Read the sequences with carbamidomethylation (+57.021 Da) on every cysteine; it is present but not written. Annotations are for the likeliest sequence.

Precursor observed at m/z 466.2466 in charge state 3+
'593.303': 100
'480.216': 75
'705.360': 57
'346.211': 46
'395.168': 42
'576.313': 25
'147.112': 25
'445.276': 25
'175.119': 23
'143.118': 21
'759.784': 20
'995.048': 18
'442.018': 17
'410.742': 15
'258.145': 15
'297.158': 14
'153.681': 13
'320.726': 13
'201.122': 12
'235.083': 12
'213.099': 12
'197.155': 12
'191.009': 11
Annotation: [(147.112, "y1"), (346.211, "y3"), (445.276, "y4"), (576.313, "y5"), (705.360, "y6"), (480.216, "b4"), (593.303, "b5"), (297.158, "b5^2"), (258.145, "y2-NH3"), (201.122, "a2")]
Proposed sequence: DLHNLVEMVAQK
ID confidence: high
PTMs: none
Bond coverage: 7 of 11
Protein: Pyridoxal-dependent decarboxylase domain-containing protein 1 (C14H10.3, B1Q254)
Order not fixed by the main ion series: D1-N4, A10-Q11

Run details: Source organism: Caenorhabditis elegans. RNA pulldown study to find proteins that read 5-methylcytosine (m5C) and its oxidised derivatives (hm5C, hm5Cm, f5C) in C. elegans. Biotinylated RNA baits carrying modified cytosines in single-strand, double-strand and loop contexts were incubated with whole-worm lysates from gravid adults, with beads-only and unmodified-C baits as controls, in biological triplicate. Sample conditions: material: whole worm lysate, RNA bait pulldown; time: gravid adult; medium: NGM plates with E. coli HB101. For digestion, trypsin was used. These spectra were measured on Q Exactive. Fragment m/z values are singly charged equivalents where a charge could be assigned, and as recorded otherwise.